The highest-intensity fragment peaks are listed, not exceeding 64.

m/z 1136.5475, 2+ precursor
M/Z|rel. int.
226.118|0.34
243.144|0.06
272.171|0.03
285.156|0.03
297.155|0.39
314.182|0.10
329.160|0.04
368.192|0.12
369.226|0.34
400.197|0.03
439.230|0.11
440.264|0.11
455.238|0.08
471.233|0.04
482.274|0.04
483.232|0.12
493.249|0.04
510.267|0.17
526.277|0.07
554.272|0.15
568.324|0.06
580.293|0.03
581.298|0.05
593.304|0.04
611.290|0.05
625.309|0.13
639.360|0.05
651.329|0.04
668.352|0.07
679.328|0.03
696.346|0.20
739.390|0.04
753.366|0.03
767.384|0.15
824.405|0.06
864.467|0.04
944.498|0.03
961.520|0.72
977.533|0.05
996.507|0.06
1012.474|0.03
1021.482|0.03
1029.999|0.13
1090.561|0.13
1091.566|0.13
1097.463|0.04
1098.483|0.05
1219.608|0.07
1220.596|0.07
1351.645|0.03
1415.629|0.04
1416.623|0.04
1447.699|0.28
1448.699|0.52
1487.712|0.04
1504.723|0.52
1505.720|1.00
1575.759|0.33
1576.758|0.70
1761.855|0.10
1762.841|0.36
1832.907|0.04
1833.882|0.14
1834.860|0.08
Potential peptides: no confident match
Measured neutral mass: 2271.080 Da

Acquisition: The sample derives from Homo sapiens. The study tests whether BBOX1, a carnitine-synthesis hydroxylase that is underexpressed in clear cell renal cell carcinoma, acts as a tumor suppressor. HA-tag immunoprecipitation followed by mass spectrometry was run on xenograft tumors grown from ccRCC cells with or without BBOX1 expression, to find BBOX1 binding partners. Sample details: material: cell-derived xenograft tumor; extract: HA-agarose immunoprecipitate, tryptic digest. The proteins were cleaved with trypsin. How were the spectra acquired? On Q Exactive HF, using HCD.